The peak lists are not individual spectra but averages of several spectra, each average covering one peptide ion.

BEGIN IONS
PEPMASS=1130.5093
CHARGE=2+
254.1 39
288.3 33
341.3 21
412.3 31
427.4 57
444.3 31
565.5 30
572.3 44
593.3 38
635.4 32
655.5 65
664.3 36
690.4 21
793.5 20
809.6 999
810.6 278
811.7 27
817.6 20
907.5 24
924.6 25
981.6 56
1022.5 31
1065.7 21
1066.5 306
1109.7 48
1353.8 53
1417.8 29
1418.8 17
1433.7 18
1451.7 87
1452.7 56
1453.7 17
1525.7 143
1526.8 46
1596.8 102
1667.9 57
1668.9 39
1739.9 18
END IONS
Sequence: YPSSSAAAGDDEQGDPGPGGGVIR
ID confidence: 0.99
Modified residues: none | Intensity explained: 74%
Fragment ions: 809.6 y9, 810.6 y9 iso1, 1525.7 y16, 1596.8 y17, 1451.7 b15 or y15-NH3, 655.5 y7, 1667.9 y18, 427.4 y4-NH3, 981.6 y11, 1353.8 y14, 1109.7 y12, 1526.8 y16 iso1, 1668.9 y18 iso1, 593.3 b6, 664.3 b7, 288.3 y2, 1022.5 b11, 444.3 y4, 924.6 y10, 1433.7 b15-H2O

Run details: The biological source of the sample is Zea mays. Peptide fragmentation: HCD. Fragment m/z values are accurate only to about 0.5.